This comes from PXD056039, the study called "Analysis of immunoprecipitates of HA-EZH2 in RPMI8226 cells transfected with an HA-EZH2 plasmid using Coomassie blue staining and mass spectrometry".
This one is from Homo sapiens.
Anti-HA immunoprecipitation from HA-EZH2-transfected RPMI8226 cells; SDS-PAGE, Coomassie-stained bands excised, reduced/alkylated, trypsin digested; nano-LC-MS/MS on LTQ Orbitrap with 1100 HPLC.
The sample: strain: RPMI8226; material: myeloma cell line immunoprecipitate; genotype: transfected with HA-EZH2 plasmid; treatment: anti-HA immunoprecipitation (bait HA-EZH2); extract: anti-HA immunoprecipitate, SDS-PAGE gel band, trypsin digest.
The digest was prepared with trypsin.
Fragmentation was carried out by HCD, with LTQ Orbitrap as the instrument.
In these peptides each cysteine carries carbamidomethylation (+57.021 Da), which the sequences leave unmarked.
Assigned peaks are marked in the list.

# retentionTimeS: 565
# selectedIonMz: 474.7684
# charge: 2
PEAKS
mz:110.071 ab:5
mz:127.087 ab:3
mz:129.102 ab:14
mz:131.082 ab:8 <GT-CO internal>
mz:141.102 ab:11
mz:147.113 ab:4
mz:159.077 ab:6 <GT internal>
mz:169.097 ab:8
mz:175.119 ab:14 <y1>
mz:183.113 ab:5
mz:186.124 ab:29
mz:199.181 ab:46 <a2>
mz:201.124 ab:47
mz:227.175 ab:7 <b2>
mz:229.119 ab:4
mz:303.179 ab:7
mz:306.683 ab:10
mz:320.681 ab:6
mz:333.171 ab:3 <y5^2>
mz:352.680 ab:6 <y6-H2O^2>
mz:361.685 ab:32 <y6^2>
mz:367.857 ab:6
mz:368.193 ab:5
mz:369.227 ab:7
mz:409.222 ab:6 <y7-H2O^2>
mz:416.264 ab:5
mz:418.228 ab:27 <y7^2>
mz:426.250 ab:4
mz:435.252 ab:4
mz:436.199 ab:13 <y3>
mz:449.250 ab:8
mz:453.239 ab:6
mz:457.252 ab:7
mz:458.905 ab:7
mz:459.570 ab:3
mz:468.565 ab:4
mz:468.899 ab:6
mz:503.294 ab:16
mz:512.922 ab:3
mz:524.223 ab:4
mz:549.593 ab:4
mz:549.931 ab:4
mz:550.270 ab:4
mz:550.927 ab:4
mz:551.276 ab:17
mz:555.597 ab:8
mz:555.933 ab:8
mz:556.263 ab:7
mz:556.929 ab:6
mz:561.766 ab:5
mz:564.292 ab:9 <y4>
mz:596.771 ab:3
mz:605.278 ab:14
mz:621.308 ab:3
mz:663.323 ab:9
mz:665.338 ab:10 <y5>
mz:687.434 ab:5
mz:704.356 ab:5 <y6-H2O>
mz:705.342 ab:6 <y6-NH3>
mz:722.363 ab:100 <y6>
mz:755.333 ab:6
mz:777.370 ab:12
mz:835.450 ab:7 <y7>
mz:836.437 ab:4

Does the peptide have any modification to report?
No, there is none to report.

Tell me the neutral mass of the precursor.
Mass (neutral) 947.522 Da, computed as (m/z − 1.00728) × 2.

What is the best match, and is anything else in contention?
LIGTKTCR
Assignment confidence: 0.99
Other candidates: none

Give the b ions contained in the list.
b2.

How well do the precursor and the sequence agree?
Error 0.0 ppm vs. calculated m/z 474.7684.

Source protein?
Histone-lysine N-methyltransferase EZH2 (EZH2, Q15910), residues 457 to 464.

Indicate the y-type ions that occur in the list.
y1, y3, y4, y5, y6 and y7.